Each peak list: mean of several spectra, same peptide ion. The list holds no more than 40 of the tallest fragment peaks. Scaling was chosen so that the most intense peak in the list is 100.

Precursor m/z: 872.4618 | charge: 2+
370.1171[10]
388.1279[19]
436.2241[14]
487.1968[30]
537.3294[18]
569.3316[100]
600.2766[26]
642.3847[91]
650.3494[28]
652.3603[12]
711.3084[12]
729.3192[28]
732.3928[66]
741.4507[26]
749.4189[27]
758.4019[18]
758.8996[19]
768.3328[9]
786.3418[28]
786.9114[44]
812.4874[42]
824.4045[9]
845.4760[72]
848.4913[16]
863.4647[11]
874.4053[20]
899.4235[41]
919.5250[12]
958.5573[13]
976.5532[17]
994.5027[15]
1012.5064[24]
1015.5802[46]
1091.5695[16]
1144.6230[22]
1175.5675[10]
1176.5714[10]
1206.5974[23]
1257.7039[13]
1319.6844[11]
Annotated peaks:
| m/z | ion |
|---|---|
| 569.3316 | y5 |
| 732.3928 | y6 +Y |
| 845.4760 | y7 +I |
| 958.5573 | y8 +I |
| 1015.5802 | y9 +G |
| 1144.6230 | y10 +E |
| 1257.7039 | y11 +L |
| 388.1279 | b3 +EEE |
| 487.1968 | b4 +V |
| 600.2766 | b5 +L |
| 729.3192 | b6 +E |
| 786.3418 | b7 +G |
| 899.4235 | b8 +I |
| 1012.5064 | b9 +I |
| 1175.5675 | b10 +Y |
| 370.1171 | b3-H2O |
| 711.3084 | b6-H2O |
| 768.3328 | b7-H2O |
| 994.5027 | b9-H2O |
| 1176.5714 | b10+i |
What it could be:
#1 EEEVLEGIIYPPISR, high
Modified residues: none; Formula: C79H126N18O26; Theoretical neutral mass: 1742.9091 Da; Order taken from the database: P11-R15

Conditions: Sample organism: Zea mays. Frag. method: CID.